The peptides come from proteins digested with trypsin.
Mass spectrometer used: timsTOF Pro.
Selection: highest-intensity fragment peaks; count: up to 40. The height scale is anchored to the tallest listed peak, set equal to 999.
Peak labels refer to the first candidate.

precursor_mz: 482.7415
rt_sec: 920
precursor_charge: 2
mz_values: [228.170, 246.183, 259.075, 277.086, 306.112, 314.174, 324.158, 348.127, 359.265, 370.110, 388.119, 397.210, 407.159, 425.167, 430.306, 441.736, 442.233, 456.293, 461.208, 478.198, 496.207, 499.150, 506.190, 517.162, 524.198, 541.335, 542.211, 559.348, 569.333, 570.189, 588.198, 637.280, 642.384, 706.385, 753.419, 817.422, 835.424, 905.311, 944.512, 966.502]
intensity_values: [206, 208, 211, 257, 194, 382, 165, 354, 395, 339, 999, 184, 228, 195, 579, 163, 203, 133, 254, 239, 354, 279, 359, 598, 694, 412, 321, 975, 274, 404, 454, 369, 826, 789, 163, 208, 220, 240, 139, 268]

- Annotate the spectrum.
  246.183 y2 +VK
359.265 y3 +L
559.348 y5 +AE
817.422 y7 +EE
277.086 b2 +M[+15.9949]E
228.170 y2-H2O
541.335 y5-H2O
259.075 b2-H2O
388.119 b3-H2O
542.211 b5-CH4SO
588.198 b5-H2O
314.174 int(AEL)

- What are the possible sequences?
  M[+15.9949]EEAELVK (confidence 98%)

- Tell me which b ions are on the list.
  b2.

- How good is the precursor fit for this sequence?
  Computed m/z 482.7364, giving +10.5 ppm error.